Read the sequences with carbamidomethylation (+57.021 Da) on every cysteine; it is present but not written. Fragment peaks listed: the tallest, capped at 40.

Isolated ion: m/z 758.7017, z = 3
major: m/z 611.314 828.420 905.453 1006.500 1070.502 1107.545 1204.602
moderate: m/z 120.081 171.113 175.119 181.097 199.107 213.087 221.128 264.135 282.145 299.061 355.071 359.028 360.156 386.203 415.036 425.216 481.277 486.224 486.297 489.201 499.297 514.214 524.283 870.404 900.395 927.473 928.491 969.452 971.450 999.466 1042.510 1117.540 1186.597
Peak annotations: 175.119 is y(1), 425.216 is y(3), 524.283 is y(4), 611.314 is y(5), 905.453 is y(7), 1006.500 is y(8), 1107.545 is y(9), 1204.602 is y(10), 199.107 is b(2), 514.214 is b(5), 900.395 is b(8), 999.466 is b(9), 1070.502 is b(10), 1186.597 is y(10)-H2O, 181.097 is b(2)-H2O, 171.113 is a(2), 486.224 is a(5), 1042.510 is a(10), 120.081 is immonium F
Top candidate: TPEGEKEEVAPTTFFSVYSR
P(correct): 0.99
Close rivals: nothing close
Mods: none
Formula: C102H152N24O35
Calculated mass: 2273.0852 Da
Precursor error: -0.8 ppm
Matched intensity: 71%
Backbone bonds with an ion: 12 of 19
Protein: Condensin complex subunit 2 (LOC113498139, A0A7E5VZX5)
Residues the ladder does not order: T1-P2, E3-E5, K6-E8, Y18-S19

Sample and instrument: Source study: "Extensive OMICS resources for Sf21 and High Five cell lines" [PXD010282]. Species listed for the study: Spodoptera frugiperda and Trichoplusia ni. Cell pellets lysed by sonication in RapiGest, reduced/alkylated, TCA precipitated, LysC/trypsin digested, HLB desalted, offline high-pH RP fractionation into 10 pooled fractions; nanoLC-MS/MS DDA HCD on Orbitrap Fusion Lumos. Experimental condition: strain: High Five; material: cells; extract: tryptic peptides, high pH reversed-phase prefractionated; method: MaxQuant Andromeda peak list, HCD FTMS. Proteins were subjected to digestion with trypsin. Peaks come from MaxQuant's processed lists, in which most multiply charged fragments are given as 1+.